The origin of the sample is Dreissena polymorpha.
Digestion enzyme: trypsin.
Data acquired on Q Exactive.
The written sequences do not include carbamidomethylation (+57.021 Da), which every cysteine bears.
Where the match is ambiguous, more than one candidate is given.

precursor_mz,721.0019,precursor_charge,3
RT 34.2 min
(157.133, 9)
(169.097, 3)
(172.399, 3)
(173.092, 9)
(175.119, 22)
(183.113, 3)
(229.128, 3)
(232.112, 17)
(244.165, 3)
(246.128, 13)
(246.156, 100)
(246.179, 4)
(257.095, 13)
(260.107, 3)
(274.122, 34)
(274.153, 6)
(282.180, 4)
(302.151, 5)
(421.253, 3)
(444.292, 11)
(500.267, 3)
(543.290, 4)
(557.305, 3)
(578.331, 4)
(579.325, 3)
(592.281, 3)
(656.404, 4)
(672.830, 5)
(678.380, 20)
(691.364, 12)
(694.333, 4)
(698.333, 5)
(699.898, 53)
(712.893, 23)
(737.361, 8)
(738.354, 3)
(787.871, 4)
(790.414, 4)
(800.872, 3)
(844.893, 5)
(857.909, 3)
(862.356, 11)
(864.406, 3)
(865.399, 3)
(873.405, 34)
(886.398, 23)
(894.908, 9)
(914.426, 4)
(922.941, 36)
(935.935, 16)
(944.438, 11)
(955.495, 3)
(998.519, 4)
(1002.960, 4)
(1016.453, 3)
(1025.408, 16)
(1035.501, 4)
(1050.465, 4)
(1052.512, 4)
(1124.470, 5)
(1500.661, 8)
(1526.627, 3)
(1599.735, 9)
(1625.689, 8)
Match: unassigned